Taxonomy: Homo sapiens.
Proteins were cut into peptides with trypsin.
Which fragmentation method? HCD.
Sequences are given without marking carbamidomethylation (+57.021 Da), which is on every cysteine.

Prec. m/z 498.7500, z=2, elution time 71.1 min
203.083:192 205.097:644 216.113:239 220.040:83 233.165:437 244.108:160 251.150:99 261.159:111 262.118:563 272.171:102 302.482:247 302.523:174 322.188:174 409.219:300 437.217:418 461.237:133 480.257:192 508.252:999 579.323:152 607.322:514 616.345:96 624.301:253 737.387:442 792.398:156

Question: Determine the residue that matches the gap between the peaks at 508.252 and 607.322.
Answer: For a gap of 99.070, the match is valine (V), with residue mass 99.068.

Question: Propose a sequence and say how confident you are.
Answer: ADLHAVQGW - 99%

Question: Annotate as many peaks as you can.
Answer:
y_1: 205.097
y_2-H2O: 244.108
internal-LH: 251.150
y_2: 262.118
internal-LHA: 322.188
a_4: 409.219
b_4: 437.217
a_5: 480.257
b_5: 508.252
a_6: 579.323
b_6: 607.322
b_8: 792.398

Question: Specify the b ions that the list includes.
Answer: b4, b5, b6 and b8.

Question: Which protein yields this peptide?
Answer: Pentraxin-related protein PTX3 (PTX3, P26022), residues 161 to 169.